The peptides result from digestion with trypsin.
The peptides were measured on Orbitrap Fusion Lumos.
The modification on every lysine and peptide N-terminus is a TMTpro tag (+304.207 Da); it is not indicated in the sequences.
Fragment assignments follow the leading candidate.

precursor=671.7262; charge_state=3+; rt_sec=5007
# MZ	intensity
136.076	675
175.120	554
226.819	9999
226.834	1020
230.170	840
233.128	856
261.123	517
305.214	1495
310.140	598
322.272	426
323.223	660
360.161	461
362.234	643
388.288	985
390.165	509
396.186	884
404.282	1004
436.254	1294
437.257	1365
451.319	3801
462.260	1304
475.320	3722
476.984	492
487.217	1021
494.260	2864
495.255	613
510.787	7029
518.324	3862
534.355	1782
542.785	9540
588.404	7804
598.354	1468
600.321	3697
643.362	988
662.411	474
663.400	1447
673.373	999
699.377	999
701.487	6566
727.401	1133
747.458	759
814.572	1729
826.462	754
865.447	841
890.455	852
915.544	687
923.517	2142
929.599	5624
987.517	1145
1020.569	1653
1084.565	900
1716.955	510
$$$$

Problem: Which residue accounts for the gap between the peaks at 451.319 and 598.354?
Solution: The residue mass of methionine (M) with oxidation is 147.035, which matches the gap of 147.035.

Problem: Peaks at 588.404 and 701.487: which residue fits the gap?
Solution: A difference of 113.083 is observed; it matches leucine or isoleucine (L/I), residue mass 113.084.

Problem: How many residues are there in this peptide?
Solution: It contains 12 residues.

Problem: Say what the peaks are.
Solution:
451.32 y1 +K
598.35 y2 +M[+15.9949]
727.40 y3 +E
890.46 y4 +Y
987.52 y5 +P
494.26 y5++
1084.57 y6 +P
542.79 y6++
826.46 y11++
362.23 b1 +G
475.32 b2 +L
588.40 b3 +I
701.49 b4 +L
814.57 b5 +I
929.60 b6 +D
534.36 y2-CH4SO
663.40 y3-CH4SO
923.52 y5-CH4SO
462.26 y5-CH4SO++
1020.57 y6-CH4SO
510.79 y6-CH4SO++
233.13 int PY-CO
261.12 int PY
310.14 int DPP
390.17 int PYE
487.22 int PPYE
136.08 imm. Y
305.21 whole tag

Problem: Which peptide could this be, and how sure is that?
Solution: GLILIDPPYEM[+15.9949]K, probability 99%